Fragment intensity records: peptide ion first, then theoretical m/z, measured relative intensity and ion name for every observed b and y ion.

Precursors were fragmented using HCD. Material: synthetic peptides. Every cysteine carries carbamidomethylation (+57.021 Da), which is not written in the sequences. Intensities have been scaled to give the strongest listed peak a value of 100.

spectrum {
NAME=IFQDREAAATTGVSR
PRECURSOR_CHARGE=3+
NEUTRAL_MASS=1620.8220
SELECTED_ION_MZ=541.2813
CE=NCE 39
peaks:
175.119  40 [y(1)+]
260.148  3 [y(5)++]
261.160  12 [b(2)+]
262.151  14 [y(2)+]
361.219  14 [y(3)+]
389.218  2 [b(3)+]
395.198  4 [b(6)++]
418.241  68 [y(4)+]
430.717  2 [b(7)++]
504.245  2 [b(4)+]
519.289  70 [y(5)+]
559.799  34 [y(11)++]
617.313  17 [y(12)++]
620.336  54 [y(6)+]
660.346  6 [b(5)+]
681.342  79 [y(13)++]
691.373  34 [y(7)+]
724.362  3 [b(14)++]
754.876  100 [y(14)++]
762.410  23 [y(8)+]
789.389  8 [b(6)+]
833.448  17 [y(9)+]
860.426  15 [b(7)+]
931.463  22 [b(8)+]
962.490  18 [y(10)+]
1002.500  11 [b(9)+]
}

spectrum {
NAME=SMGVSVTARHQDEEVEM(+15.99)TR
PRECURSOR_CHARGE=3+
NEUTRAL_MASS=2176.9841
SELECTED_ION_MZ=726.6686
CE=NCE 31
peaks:
175.119  4 [y(1)+]
219.080  26 [b(2)+]
276.101  50 [b(3)+]
375.170  9 [b(4)+]
423.202  2 [y(3)+]
462.202  2 [b(5)+]
552.245  4 [y(4)+]
577.790  2 [b(11)++]
635.304  8 [b(12)++]
651.313  4 [y(5)+]
723.326  3 [y(11)++]
758.844  9 [y(12)++]
764.346  2 [b(14)++]
809.368  29 [y(13)++]
813.881  1 [b(15)++]
858.902  20 [y(14)++]
889.456  2 [b(9)+]
902.418  100 [y(15)++]
909.398  9 [y(7)+]
951.952  9 [y(16)++]
980.463  67 [y(17)++]
1024.425  4 [y(8)+]
1026.515  2 [b(10)+]
}

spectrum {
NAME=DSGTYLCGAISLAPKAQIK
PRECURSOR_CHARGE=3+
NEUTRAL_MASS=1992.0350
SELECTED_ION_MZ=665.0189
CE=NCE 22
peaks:
147.113  3 [y(1)+]
203.066  17 [b(2)+]
260.088  5 [b(3)+]
260.197  1 [y(2)+]
342.724  1 [y(6)++]
361.135  37 [b(4)+]
378.242  2 [y(7)++]
434.784  1 [y(8)++]
478.300  3 [y(9)++]
524.199  11 [b(5)+]
534.842  3 [y(10)++]
570.361  3 [y(11)++]
598.872  28 [y(12)++]
637.283  13 [b(6)+]
678.887  100 [y(13)++]
684.440  7 [y(6)+]
735.429  95 [y(14)++]
755.477  4 [y(7)+]
767.882  4 [b(15)++]
816.961  94 [y(15)++]
867.485  15 [y(16)++]
895.995  31 [y(17)++]
955.594  4 [y(9)+]
}

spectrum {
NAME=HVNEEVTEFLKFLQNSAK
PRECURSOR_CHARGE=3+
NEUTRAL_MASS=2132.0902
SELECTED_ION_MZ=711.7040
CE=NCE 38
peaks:
147.113  39 [y(1)+]
218.150  23 [y(2)+]
237.135  100 [b(2)+]
305.135  4 [b(5)++]
305.182  25 [y(3)+]
351.178  11 [b(3)+]
354.669  1 [b(6)++]
405.193  8 [b(7)++]
419.225  38 [y(4)+]
468.269  14 [y(8)++]
480.220  32 [b(4)+]
524.811  2 [y(9)++]
543.249  2 [b(9)++]
547.283  36 [y(5)+]
598.345  6 [y(10)++]
609.263  81 [b(5)+]
660.367  48 [y(6)+]
708.331  55 [b(6)+]
713.390  5 [y(12)++]
737.372  7 [b(12)++]
762.925  2 [y(13)++]
793.914  2 [b(13)++]
807.436  95 [y(7)+]
809.379  18 [b(7)+]
827.446  2 [y(14)++]
891.967  1 [y(15)++]
935.531  55 [y(8)+]
938.421  49 [b(8)+]
948.989  5 [y(16)++]
1048.615  19 [y(9)+]
1085.490  30 [b(9)+]
1195.683  13 [y(10)+]
1198.574  15 [b(10)+]
1324.726  8 [y(11)+]
1425.774  10 [y(12)+]
1524.842  3 [y(13)+]
}

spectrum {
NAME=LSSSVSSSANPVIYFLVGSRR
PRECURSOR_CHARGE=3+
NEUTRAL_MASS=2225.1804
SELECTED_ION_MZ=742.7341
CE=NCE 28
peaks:
175.119  3 [y(1)+]
201.123  11 [b(2)+]
288.155  1 [b(3)+]
375.187  3 [b(4)+]
474.256  4 [b(5)+]
653.885  4 [y(11)++]
710.907  8 [y(12)++]
746.425  11 [y(13)++]
789.941  15 [y(14)++]
833.457  32 [y(15)++]
876.973  100 [y(16)++]
926.507  16 [y(17)++]
970.023  10 [y(18)++]
1013.539  17 [y(19)++]
1057.055  8 [y(20)++]
}

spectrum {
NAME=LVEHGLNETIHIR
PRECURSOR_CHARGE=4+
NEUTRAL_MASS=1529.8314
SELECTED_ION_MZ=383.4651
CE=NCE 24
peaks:
175.119  6 [y(1)+]
213.135  16 [y(3)++]
213.160  5 [b(2)+]
240.134  2 [b(4)++]
268.645  1 [b(5)++]
269.677  5 [y(4)++]
288.203  11 [y(2)+]
294.831  1 [y(7)+++]
320.200  7 [y(5)++]
332.526  1 [y(8)+++]
342.202  1 [b(3)+]
351.533  1 [y(9)+++]
382.208  1 [b(7)++]
384.722  3 [y(6)++]
397.219  62 [y(10)+++]
425.262  47 [y(3)+]
440.234  37 [y(11)+++]
441.743  12 [y(7)++]
446.730  1 [b(8)++]
452.914  1 [b(12)+++]
473.256  100 [y(12)+++]
479.261  1 [b(4)+]
497.254  1 [b(9)++]
498.285  3 [y(8)++]
526.796  24 [y(9)++]
536.283  3 [b(5)+]
538.346  19 [y(4)+]
595.325  24 [y(10)++]
622.325  1 [b(11)++]
639.394  11 [y(5)+]
649.367  1 [b(6)+]
659.847  2 [y(11)++]
763.410  1 [b(7)+]
768.436  3 [y(6)+]
882.479  3 [y(7)+]
892.452  1 [b(8)+]
993.500  1 [b(9)+]
995.563  1 [y(8)+]
1052.585  1 [y(9)+]
}

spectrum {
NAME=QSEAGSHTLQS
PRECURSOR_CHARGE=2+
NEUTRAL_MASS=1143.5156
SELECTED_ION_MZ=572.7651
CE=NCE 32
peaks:
106.050  30 [y(1)+]
216.098  100 [b(2)+]
234.108  32 [y(2)+]
345.140  25 [b(3)+]
347.193  12 [y(3)+]
448.240  11 [y(4)+]
585.299  15 [y(5)+]
672.331  21 [y(6)+]
729.353  33 [y(7)+]
800.390  41 [y(8)+]
911.422  39 [b(9)+]
929.432  17 [y(9)+]
1016.464  18 [y(10)+]
}

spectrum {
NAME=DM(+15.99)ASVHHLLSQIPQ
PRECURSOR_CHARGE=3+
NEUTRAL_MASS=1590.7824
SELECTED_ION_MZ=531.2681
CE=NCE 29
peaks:
147.076  16 [y(1)+]
244.129  100 [y(2)+]
263.070  4 [b(2)+]
334.107  2 [b(3)+]
357.213  1 [y(3)+]
397.666  1 [b(7)++]
421.139  1 [b(4)+]
454.208  5 [b(8)++]
510.750  13 [b(9)++]
554.266  7 [b(10)++]
572.304  1 [y(5)+]
618.296  43 [b(11)++]
657.266  1 [b(6)+]
674.838  13 [b(12)++]
794.325  2 [b(7)+]
907.409  2 [b(8)+]
1020.493  3 [b(9)+]
1107.525  2 [b(10)+]
1235.584  2 [b(11)+]
}

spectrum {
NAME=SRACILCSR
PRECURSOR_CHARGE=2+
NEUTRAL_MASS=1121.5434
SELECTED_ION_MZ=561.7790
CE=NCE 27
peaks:
175.119  42 [y(1)+]
244.140  28 [b(2)+]
262.151  19 [y(2)+]
315.178  9 [b(3)+]
351.192  4 [b(6)++]
404.694  6 [y(6)++]
422.182  26 [y(3)+]
431.207  4 [b(7)++]
475.208  8 [b(4)+]
518.263  13 [y(8)++]
535.266  56 [y(4)+]
588.292  33 [b(5)+]
648.350  24 [y(5)+]
701.376  62 [b(6)+]
808.380  31 [y(6)+]
861.407  33 [b(7)+]
879.418  100 [y(7)+]
948.439  25 [b(8)+]
}

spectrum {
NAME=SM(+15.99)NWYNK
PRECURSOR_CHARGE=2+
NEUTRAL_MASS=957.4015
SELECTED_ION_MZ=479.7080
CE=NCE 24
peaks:
147.113  18 [y(1)+]
235.075  37 [b(2)+]
261.156  30 [y(2)+]
349.118  16 [b(3)+]
362.674  1 [y(5)++]
424.219  29 [y(3)+]
436.192  17 [y(6)++]
535.197  14 [b(4)+]
610.298  21 [y(4)+]
698.260  5 [b(5)+]
724.341  100 [y(5)+]
812.303  4 [b(6)+]
871.377  4 [y(6)+]
}

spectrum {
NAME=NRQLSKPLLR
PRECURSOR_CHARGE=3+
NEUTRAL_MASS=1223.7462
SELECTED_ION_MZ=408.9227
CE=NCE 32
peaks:
175.119  19 [y(1)+]
200.109  1 [b(3)++]
249.674  28 [y(4)++]
271.151  9 [b(2)+]
288.203  12 [y(2)+]
300.167  1 [b(5)++]
313.721  1 [y(5)++]
399.210  21 [b(3)+]
401.287  23 [y(3)+]
412.741  1 [b(7)++]
469.283  1 [b(8)++]
498.340  100 [y(4)+]
512.294  15 [b(4)+]
599.326  25 [b(5)+]
626.435  5 [y(5)+]
713.467  4 [y(6)+]
727.421  16 [b(6)+]
}